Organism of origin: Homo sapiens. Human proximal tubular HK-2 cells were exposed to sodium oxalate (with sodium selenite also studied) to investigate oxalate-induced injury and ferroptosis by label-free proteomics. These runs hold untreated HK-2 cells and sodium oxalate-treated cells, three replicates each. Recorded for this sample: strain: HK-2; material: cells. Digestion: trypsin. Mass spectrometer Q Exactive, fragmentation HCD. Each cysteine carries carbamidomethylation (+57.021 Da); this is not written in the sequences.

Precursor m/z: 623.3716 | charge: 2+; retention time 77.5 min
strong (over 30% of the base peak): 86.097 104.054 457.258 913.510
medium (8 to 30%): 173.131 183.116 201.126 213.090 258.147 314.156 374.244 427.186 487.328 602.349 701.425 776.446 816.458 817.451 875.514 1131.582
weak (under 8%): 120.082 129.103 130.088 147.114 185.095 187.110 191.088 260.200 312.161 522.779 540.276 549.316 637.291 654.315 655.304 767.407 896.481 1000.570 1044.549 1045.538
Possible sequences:
1. SGLIVGSAFGPIK (confidence 25%)
2. VTGLSTREVRK (confidence 10%)
Measured neutral mass: 1244.729 Da
Peak annotations, taking the likeliest candidate:
- imm L/I, 86.10
- b3, 258.15
- y9, 875.51
- y1, 147.11
- y1-H2O, 129.10
- imm F, 120.08
- y1-NH3, 130.09
- y2, 260.20